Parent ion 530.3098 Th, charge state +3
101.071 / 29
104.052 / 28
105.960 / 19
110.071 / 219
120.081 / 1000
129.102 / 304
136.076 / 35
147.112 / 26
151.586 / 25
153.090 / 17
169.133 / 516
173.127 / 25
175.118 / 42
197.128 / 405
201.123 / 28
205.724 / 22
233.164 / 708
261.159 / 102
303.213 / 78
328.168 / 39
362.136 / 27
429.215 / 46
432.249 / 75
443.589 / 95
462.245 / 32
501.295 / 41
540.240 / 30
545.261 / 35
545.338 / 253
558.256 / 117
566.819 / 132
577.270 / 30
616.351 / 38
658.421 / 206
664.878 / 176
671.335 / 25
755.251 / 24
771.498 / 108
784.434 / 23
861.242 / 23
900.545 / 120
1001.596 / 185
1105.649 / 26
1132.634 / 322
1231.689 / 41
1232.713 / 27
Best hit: FLPVMTEILLERK
Confidence: very strong
PTMs: none
Molecular formula: C74H125N17O19S
Monoisotopic mass: 1587.9058 Da
Precursor mass error: +1.1 ppm
Matched intensity: 88%
Bond coverage: 11 of 12
Organism: Homo sapiens
Neutral mass: 1587.908 Da
Order taken from the database: F1-L2
Matched peaks:
- 104.052: immonium M
- 120.081: immonium F
- 129.102: y1-H2O
- 147.112: y1
- 169.133: internal-PV-CO
- 197.128: internal-PV
- 233.164: a2
- 261.159: b2
- 303.213: y2
- 328.168: internal-PVM
- 362.136: internal-MTE
- 429.215: internal-PVMT
- 432.249: y3
- 443.589: y11³⁺
- 501.295: y8²⁺
- 545.338: y4
- 558.256: internal-PVMTE
- 566.819: y9²⁺
- 616.351: y10²⁺
- 658.421: y5
- 664.878: y11²⁺
- 671.335: internal-PVMTEI
- 771.498: y6
- 900.545: y7
- 1001.596: y8
- 1132.634: y9
- 1231.689: y10

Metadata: The material is from Homo sapiens. Sample details: material: ejaculated spermatozoa. Protease: trypsin. The spectra were recorded with HCD fragmentation.